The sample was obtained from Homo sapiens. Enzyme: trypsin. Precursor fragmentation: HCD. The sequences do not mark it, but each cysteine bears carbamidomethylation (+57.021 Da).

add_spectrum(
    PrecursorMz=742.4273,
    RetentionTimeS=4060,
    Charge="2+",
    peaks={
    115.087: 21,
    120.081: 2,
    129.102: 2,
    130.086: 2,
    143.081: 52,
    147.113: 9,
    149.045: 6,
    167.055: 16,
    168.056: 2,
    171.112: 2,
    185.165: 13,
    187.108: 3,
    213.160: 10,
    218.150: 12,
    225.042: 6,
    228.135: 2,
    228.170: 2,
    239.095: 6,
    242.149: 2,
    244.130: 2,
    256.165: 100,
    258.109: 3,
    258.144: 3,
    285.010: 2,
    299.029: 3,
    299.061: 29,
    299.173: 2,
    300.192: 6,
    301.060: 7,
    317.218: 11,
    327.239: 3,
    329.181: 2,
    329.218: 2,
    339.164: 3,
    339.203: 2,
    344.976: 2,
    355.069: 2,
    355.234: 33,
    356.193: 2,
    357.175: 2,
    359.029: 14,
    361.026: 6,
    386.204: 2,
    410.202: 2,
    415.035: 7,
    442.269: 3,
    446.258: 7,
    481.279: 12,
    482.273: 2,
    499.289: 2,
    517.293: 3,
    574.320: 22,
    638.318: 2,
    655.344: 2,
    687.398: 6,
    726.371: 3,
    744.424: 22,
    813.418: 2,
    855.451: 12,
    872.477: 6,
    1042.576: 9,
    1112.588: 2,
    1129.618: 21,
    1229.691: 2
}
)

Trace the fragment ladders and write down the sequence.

For the precursor at m/z 742.4273 in charge state 2+, the neutral mass is 1482.840 Da.

Beginning at water plus a proton (19.018), read the y ions from the C-terminus:
y1 147.113: +128.095 = K
y2 218.150: +71.037 = A
y3 317.218: +99.068 = V
y4 446.258: +129.040 = E
y5 517.293: +71.035 = A
y6 574.320: +57.027 = G
y7 687.398: +113.078 = L/I
y8 744.424: +57.026 = G
y9 872.477: +128.053 = Q
y11 1042.576: +170.099 = possibly A + V, or G + L/I
y12 1129.618: +87.042 = S
Step from the final y ion to the whole peptide (MH+): 354.23 = residues left unassigned

b series, read from the N-terminus, starting from a proton (1.007):
b ion 143.081: +142.074 = a gap consistent with A + A
b ion 256.165: +113.084 = L/I
b ion 355.234: +99.069 = V
b ion 442.269: +87.035 = S
b ion 499.289: +57.020 = G

From b 499.289, y 872.477 and the neutral mass: 113.09 = L/I

These singly charged ions give only part of the sequence: <142.074>LVSGLQGLGAEVAK. Leu and Ile weigh the same, so both are written L.

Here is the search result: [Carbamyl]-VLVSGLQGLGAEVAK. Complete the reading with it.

142.074: [Carbamyl]-V, 142.074 by calculation
Total: 1482.841 Da calculated, 1482.840 Da from the precursor.

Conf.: 99%
Fragment ions: {"147.113": "y1 +K", "218.150": "y2 +A", "317.218": "y3 +V", "446.258": "y4 +E", "517.293": "y5 +A", "574.320": "y6 +G", "687.398": "y7 +L", "744.424": "y8 +G", "872.477": "y9 +Q", "1042.576": "y11 +GL", "1129.618": "y12 +S", "143.081": "b1 +[Carbamyl]-V", "256.165": "b2 +L", "355.234": "b3 +V", "442.269": "b4 +S", "499.289": "b5 +G", "129.102": "y1-H2O", "130.086": "y1-NH3", "300.192": "y3-NH3", "855.451": "y9-NH3", "1112.588": "y12-NH3", "481.279": "b5-H2O", "115.087": "a1", "228.170": "a2", "327.239": "a3", "171.112": "internal GL", "185.165": "internal LV-CO", "187.108": "internal VS", "213.160": "internal LV", "228.135": "internal GLG", "242.149": "internal LQ", "244.130": "internal VSG", "258.109": "internal GAE", "258.144": "internal SGL", "299.173": "internal GLQ", "356.193": "internal GLQG", "357.175": "internal GAEV", "386.204": "internal SGLQ"}